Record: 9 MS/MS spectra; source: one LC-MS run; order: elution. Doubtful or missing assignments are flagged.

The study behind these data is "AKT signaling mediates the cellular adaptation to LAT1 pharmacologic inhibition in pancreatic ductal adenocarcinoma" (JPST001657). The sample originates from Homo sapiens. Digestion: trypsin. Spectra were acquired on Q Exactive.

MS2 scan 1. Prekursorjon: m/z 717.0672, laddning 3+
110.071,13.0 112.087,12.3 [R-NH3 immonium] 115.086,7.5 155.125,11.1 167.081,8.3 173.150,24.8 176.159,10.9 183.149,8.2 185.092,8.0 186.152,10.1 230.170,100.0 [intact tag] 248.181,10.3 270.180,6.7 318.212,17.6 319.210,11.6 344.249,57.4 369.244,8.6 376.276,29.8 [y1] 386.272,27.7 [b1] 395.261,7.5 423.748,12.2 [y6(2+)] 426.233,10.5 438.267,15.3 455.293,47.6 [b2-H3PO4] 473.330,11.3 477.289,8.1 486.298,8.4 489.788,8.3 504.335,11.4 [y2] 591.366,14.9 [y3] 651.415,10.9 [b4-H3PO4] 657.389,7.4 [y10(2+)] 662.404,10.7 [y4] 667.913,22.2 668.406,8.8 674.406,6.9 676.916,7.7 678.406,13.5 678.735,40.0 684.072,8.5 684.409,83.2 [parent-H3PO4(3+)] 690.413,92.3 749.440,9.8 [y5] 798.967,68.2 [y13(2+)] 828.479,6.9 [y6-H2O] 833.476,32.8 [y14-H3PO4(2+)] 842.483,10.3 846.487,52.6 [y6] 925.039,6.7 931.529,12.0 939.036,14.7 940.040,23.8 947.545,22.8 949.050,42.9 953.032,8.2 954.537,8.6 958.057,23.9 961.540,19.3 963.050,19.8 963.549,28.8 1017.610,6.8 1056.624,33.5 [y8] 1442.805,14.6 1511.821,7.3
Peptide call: [+229.1629]-RS[+79.9663]PVSTRPLPSASQK[+229.1629]
P(correct): 0.95
Mods: a TMT 6/10/11-plex tag on the N-terminus, phosphorylation on S2 and a TMT 6/10/11-plex tag on K15
Matched intensity: 43%
Cleavages seen: 10 of 14

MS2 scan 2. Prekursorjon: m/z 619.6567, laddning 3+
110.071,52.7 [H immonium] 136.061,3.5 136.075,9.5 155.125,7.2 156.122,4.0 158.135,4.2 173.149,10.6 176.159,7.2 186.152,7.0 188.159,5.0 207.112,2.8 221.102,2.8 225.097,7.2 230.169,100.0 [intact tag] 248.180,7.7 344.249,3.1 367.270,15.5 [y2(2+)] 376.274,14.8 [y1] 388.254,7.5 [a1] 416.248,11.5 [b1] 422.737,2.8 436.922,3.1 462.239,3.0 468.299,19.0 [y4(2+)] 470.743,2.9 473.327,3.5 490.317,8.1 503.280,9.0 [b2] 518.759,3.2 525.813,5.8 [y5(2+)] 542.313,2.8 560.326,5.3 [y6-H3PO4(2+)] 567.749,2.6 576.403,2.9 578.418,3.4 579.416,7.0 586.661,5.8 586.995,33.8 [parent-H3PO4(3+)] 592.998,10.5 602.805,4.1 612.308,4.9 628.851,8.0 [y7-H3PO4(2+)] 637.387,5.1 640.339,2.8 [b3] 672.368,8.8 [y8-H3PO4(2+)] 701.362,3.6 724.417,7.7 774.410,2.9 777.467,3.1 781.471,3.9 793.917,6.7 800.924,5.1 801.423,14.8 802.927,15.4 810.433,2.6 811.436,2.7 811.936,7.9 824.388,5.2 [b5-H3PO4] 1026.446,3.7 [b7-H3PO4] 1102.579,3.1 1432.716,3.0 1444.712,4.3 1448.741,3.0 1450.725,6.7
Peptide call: [+229.1629]-WSHS[+79.9663]DSDK[+229.1629]K[+229.1629]
P(correct): 0.99
Mods: a TMT 6/10/11-plex tag on the N-terminus, phosphorylation on S4, a TMT 6/10/11-plex tag on K8 and a TMT 6/10/11-plex tag on K9
Matched intensity: 54%
Cleavages seen: 7 of 8

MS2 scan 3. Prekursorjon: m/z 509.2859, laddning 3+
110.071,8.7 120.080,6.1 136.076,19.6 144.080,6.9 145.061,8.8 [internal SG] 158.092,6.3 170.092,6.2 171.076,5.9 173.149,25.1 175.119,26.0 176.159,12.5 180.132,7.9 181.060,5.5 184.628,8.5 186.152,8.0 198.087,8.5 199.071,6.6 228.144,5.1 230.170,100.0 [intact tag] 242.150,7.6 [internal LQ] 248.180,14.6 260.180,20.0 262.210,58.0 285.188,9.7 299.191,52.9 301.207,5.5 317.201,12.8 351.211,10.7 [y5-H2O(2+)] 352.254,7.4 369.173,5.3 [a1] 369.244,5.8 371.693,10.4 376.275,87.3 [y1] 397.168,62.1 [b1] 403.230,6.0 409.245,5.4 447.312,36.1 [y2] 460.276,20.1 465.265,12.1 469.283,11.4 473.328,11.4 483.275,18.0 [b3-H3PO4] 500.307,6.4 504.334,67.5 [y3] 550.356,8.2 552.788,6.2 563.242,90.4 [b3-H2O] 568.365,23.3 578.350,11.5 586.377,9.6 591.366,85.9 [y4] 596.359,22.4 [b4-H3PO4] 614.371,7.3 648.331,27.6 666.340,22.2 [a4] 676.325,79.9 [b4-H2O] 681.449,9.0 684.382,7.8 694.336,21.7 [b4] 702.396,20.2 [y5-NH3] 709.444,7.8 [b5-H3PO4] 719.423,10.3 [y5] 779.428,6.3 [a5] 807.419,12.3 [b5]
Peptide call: [+229.1629]-S[+79.9663]PSLLQSGAK[+229.1629]
P(correct): 0.99
Mods: a TMT 6/10/11-plex tag on the N-terminus, phosphorylation on S1 and a TMT 6/10/11-plex tag on K10
Matched intensity: 59%
Cleavages seen: 7 of 9

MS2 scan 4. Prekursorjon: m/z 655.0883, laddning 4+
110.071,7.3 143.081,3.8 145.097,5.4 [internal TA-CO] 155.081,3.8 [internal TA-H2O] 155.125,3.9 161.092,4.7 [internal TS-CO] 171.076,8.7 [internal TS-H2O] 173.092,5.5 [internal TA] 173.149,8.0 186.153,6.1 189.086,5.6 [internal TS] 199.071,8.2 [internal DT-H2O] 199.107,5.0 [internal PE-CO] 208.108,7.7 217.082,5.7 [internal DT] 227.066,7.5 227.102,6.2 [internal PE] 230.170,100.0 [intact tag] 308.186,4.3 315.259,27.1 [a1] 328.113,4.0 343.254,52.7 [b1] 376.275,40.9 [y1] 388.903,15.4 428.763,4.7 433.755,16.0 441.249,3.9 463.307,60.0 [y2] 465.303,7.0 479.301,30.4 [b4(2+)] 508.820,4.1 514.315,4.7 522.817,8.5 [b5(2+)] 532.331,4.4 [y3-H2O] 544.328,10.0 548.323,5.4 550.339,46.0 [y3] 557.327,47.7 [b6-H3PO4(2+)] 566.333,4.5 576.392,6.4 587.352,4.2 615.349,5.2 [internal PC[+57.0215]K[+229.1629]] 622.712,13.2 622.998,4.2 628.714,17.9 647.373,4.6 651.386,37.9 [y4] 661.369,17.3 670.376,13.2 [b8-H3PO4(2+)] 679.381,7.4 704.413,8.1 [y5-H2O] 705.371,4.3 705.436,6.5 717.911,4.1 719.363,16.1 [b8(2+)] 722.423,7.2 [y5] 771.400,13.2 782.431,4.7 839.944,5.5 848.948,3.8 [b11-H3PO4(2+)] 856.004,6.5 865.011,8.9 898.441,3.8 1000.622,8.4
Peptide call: [+229.1629]-IPC[+57.0215]K[+229.1629]SS[+79.9663]PELEDTATSSK[+229.1629]
P(correct): 0.95
Mods: a TMT 6/10/11-plex tag on the N-terminus, carbamidomethylation on C3, a TMT 6/10/11-plex tag on K4, phosphorylation on S6 and a TMT 6/10/11-plex tag on K17
Matched intensity: 68%
Cleavages seen: 9 of 16

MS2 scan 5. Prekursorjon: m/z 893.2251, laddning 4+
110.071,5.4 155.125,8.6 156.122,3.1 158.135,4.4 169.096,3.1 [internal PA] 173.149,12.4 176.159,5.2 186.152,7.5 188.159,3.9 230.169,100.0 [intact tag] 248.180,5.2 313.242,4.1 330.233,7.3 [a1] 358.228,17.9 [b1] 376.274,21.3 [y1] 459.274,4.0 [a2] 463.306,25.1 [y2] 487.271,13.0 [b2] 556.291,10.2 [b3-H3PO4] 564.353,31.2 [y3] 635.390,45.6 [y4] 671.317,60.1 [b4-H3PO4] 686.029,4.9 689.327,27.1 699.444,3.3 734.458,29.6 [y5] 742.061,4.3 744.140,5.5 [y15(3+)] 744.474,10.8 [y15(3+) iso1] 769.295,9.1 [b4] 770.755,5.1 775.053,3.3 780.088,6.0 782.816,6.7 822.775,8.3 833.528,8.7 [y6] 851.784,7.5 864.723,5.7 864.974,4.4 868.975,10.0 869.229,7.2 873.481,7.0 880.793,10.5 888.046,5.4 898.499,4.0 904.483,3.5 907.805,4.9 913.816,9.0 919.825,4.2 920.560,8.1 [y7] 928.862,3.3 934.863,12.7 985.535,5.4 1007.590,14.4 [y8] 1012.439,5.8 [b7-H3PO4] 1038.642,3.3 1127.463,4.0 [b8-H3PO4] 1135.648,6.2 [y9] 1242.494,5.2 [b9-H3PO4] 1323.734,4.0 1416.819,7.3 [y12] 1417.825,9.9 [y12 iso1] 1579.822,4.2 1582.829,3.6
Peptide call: [+229.1629]-QES[+79.9663]DPEDDDVK[+229.1629]K[+229.1629]PALQSSVVATSK[+229.1629]
P(correct): 0.99
Mods: a TMT 6/10/11-plex tag on the N-terminus, phosphorylation on S3, a TMT 6/10/11-plex tag on K11, a TMT 6/10/11-plex tag on K12 and a TMT 6/10/11-plex tag on K24
Matched intensity: 65%
Cleavages seen: 14 of 23

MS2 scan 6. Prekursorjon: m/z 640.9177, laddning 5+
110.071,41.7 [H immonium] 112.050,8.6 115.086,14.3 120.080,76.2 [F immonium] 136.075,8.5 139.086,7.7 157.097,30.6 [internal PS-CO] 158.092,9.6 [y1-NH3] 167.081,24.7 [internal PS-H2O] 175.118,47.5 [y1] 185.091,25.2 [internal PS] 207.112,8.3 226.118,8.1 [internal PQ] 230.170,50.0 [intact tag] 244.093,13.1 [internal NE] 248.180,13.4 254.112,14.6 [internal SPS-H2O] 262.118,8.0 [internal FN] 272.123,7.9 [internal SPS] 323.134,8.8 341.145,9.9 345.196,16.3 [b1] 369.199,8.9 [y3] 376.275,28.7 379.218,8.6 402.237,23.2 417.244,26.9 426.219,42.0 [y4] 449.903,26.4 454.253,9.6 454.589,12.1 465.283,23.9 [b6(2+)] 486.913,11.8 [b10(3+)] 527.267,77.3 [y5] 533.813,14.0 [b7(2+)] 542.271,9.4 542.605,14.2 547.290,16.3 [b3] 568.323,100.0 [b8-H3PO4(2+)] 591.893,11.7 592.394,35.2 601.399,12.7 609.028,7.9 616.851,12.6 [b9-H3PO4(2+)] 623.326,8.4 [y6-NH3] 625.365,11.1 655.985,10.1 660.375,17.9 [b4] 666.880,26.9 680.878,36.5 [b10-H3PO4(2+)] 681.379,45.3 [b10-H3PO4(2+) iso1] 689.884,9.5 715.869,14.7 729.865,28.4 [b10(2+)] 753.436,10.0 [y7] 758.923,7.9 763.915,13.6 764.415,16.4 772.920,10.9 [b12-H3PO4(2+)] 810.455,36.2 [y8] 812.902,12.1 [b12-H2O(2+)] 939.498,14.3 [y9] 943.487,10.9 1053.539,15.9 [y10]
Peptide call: [+229.1629]-DTTLIRHS[+79.9663]PQPSPSSSFNEGLLTGGHR
P(correct): 0.99
Mods: a TMT 6/10/11-plex tag on the N-terminus and phosphorylation on S8
Matched intensity: 68%
Cleavages seen: 14 of 26

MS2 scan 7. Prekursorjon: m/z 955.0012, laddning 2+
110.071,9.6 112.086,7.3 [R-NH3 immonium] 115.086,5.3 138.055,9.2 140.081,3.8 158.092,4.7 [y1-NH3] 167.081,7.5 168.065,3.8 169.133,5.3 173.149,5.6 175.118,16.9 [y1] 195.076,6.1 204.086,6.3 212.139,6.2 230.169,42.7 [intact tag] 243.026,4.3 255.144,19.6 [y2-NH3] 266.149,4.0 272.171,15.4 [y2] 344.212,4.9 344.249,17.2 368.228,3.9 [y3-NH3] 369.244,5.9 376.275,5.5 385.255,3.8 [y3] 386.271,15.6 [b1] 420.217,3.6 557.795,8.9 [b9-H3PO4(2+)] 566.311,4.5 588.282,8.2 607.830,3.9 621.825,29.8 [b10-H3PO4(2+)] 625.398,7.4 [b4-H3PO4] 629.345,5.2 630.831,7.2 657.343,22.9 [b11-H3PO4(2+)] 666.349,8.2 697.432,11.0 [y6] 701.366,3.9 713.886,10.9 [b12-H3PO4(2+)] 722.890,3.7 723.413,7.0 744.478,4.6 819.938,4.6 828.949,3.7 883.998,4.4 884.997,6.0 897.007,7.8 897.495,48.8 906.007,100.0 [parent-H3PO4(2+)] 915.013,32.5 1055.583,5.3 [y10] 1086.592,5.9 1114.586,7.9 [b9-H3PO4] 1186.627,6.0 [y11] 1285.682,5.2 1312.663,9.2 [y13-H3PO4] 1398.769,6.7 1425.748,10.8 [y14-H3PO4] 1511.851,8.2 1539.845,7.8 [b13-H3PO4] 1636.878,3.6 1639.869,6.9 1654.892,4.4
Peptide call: [+229.1629]-RIGS[+79.9663]MTGAEQALLPR
P(correct): 0.99
Mods: a TMT 6/10/11-plex tag on the N-terminus and phosphorylation on S4
Matched intensity: 54%
Cleavages seen: 7 of 14

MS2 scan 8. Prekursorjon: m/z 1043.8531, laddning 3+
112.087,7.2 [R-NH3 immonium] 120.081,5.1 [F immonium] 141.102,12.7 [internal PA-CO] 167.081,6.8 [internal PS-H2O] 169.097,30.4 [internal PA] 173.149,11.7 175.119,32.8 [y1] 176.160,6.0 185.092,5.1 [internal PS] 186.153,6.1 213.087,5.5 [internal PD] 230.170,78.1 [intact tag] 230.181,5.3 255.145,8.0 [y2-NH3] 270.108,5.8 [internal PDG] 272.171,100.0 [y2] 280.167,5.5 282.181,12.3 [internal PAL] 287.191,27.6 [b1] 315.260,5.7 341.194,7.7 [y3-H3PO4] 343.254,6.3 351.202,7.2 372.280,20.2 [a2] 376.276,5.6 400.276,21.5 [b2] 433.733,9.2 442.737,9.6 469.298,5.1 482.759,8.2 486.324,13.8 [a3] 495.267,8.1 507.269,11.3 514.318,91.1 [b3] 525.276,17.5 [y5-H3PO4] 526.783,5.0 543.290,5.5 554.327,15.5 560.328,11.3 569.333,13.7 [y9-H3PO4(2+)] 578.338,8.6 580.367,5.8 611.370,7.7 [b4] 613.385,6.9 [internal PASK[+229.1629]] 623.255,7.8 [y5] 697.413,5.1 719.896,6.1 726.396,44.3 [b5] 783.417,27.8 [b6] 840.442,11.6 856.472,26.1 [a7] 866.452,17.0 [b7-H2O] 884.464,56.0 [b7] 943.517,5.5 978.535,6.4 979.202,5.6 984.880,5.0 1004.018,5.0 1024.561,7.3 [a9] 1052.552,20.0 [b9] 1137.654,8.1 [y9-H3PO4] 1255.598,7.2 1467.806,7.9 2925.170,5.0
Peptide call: [+229.1629]-GLNPDGTPALSTLGGFS[+79.9663]PASK[+229.1629]PSS[+79.9663]PR
P(correct): 0.80
Alternative assignments: [+229.1629]-GLNPDGTPALS[+79.9663]TLGGFSPASK[+229.1629]PSS[+79.9663]PR, 0.10; [+229.1629]-GLNPDGTPALST[+79.9663]LGGFSPASK[+229.1629]PSS[+79.9663]PR, 0.10

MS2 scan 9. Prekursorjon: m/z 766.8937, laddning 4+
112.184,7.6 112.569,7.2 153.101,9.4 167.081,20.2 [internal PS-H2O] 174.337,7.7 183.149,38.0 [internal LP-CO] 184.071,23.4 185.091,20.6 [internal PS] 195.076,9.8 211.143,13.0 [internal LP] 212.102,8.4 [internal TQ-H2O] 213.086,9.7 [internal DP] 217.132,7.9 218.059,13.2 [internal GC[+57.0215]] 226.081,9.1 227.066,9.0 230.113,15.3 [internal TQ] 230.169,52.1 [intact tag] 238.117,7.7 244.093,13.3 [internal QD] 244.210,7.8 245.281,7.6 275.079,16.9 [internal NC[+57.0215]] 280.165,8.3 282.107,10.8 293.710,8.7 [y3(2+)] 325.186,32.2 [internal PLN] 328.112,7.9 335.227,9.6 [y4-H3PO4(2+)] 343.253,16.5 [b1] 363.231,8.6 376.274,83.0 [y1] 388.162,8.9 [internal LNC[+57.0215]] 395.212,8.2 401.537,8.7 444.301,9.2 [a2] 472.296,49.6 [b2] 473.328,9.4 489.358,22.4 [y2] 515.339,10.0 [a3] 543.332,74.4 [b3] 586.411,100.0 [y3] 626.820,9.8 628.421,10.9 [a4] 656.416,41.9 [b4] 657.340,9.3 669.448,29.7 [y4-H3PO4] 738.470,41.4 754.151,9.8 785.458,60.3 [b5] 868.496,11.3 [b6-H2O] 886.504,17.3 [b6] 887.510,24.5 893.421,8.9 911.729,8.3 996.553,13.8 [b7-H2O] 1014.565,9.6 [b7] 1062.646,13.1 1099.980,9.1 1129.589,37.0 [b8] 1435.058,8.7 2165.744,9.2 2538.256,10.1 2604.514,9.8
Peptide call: [+229.1629]-LEAIETQDPSLGC[+57.0215]GLPLNC[+57.0215]T[+79.9663]PIK[+229.1629]
P(correct): 0.99
Mods: a TMT 6/10/11-plex tag on the N-terminus, carbamidomethylation on C13, carbamidomethylation on C19, phosphorylation on T20 and a TMT 6/10/11-plex tag on K23
Matched intensity: 72%
Cleavages seen: 11 of 22